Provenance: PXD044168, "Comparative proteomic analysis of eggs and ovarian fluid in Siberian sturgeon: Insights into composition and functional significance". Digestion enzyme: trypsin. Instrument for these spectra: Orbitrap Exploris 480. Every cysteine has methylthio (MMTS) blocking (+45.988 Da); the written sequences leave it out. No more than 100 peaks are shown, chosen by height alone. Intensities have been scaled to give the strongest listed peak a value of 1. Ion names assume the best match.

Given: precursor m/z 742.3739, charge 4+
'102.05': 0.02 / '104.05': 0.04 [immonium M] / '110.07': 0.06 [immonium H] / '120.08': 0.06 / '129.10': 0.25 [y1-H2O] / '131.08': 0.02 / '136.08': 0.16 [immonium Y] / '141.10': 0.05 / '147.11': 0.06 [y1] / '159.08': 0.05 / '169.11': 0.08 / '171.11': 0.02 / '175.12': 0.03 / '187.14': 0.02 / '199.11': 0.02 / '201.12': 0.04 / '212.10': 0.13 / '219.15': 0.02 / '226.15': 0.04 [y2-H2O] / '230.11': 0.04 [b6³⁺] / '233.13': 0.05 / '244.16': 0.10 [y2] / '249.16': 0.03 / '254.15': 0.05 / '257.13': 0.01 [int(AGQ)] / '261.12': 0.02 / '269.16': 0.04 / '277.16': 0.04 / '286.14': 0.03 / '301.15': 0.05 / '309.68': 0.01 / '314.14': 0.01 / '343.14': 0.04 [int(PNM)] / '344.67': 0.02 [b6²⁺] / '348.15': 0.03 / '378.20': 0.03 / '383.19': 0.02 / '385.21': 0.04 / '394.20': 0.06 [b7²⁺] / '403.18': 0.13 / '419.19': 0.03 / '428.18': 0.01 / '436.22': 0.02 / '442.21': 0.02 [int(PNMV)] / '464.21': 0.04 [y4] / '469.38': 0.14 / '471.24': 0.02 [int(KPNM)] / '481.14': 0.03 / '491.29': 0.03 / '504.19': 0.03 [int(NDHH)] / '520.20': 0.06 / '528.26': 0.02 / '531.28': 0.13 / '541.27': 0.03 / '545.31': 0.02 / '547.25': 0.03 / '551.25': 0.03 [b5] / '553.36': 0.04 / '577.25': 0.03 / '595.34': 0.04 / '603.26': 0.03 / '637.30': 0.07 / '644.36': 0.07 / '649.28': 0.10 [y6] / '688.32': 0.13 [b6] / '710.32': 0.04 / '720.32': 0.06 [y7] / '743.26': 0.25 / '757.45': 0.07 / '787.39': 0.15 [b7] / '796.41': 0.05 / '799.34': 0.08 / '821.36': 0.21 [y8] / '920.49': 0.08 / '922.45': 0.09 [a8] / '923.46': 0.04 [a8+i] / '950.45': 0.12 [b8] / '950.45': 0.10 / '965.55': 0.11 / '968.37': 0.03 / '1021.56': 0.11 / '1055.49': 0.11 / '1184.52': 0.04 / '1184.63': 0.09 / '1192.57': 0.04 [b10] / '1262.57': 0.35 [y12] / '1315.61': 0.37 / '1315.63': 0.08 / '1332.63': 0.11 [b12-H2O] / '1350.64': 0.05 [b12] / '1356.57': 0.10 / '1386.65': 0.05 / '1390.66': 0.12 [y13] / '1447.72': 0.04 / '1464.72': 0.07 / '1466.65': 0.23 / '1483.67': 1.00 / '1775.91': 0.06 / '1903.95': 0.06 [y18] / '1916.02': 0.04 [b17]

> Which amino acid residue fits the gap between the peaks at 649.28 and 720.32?
Peak-to-peak difference 71.04; matches alanine (A), residue mass 71.04.

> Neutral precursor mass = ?
2965.466 Da, which is the difference m/z − 1.00728 multiplied by 4.

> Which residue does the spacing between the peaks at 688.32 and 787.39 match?
That is a gap of 99.07, so it matches valine (V) (residue mass 99.07).

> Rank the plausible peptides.
ALNDHHVYLEGTLLKPNMVTAGQACPK
Confidence: 99%

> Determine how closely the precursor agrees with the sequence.
Theoretical m/z = 742.3726, thus error = +1.8 ppm.

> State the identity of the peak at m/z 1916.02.
The signal at m/z 1916.02 corresponds to b17, namely the first 17 residues (ALNDHHVYLEGTLLKPN), charge 1+.